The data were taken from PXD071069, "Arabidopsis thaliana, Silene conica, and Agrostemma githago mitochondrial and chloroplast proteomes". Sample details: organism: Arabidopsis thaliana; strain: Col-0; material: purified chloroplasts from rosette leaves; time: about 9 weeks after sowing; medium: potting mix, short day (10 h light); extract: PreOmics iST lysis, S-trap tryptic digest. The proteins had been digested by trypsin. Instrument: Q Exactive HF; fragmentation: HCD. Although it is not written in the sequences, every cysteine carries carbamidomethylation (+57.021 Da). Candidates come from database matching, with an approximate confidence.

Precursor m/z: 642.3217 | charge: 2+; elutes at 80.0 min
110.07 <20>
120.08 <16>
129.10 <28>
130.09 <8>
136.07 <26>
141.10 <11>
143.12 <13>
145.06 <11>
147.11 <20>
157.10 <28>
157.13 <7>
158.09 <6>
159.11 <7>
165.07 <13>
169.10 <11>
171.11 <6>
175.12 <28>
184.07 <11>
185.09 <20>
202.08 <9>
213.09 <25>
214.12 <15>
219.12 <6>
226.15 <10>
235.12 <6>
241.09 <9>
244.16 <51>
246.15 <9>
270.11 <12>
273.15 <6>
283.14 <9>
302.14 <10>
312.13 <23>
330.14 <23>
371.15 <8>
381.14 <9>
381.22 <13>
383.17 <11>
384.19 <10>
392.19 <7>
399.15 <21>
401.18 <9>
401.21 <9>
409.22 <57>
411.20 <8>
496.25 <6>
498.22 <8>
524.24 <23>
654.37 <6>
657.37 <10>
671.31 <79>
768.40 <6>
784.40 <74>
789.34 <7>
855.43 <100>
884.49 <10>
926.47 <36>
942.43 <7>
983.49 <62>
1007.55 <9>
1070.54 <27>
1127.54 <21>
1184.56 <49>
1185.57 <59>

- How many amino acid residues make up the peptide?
  13 amino acid residues.

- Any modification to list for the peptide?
  The answer is no.

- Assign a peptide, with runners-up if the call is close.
  VGGSGAALFDYAR
Chance of being right: 99%
Runners-up: n/a

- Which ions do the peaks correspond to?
  imm(F) at 120.08, a2 at 129.10, imm(Y) at 136.07, internal-GS at 145.06, b2 at 157.10, y1-NH3 at 158.09, y1 at 175.12, internal-GGS-H2O at 184.07, internal-GGS at 202.08, b3 at 214.12, y2 at 246.15, b4-H2O at 283.14, y6-NH3(2+) at 384.19, y3-NH3 at 392.19, y3 at 409.22, b6-H2O at 411.20, y4 at 524.24, y5 at 671.31, y6 at 784.40, y7 at 855.43, y8 at 926.47, y9 at 983.49, y11 at 1127.54, y12 at 1184.56, y12 isotope at 1185.57